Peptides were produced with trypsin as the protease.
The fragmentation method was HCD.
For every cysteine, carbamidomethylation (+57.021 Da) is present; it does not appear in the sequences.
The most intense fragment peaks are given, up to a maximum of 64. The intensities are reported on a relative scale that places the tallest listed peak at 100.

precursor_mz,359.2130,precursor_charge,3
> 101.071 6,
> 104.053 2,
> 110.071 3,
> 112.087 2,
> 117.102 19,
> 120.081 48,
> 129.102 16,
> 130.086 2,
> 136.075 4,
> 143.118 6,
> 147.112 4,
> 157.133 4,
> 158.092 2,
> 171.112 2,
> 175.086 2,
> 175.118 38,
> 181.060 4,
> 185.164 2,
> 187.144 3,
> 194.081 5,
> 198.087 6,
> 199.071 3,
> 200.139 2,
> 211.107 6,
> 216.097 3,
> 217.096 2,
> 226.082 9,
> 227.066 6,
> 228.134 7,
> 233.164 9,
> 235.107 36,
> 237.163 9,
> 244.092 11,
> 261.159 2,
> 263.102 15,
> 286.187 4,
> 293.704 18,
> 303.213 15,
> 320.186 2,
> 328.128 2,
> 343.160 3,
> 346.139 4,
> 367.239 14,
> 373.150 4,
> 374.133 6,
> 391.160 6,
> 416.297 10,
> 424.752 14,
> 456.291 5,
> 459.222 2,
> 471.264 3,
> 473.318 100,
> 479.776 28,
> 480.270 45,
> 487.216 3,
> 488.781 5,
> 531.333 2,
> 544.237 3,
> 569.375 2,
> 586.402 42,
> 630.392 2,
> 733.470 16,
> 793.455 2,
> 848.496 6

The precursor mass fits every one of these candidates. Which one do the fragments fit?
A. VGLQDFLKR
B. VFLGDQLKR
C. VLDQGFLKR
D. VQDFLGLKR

D (VQDFLGLKR).

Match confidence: very likely, 95%
Peak assignments:
immonium Q 101.07
immonium R-NH3 112.09
immonium F 120.08
internal-LG-CO 143.12
y1-NH3 158.09
internal-LG 171.11
y1 175.12
a2 200.14
b2-NH3 211.11
internal-QD-CO 216.10
b2 228.13
internal-FL-CO 233.16
internal-DF-CO 235.11
y4^2 237.16
internal-QD 244.09
internal-FL 261.16
internal-DF 263.10
y2-NH3 286.19
y5^2 293.70
y2 303.21
b3 343.16
y6^2 367.24
internal-QDF 391.16
y3 416.30
y7^2 424.75
y4-NH3 456.29
y4 473.32
y8-H2O^2 479.78
y8-NH3^2 480.27
y8^2 488.78
y5-NH3 569.38
y5 586.40
y6 733.47
y7 848.50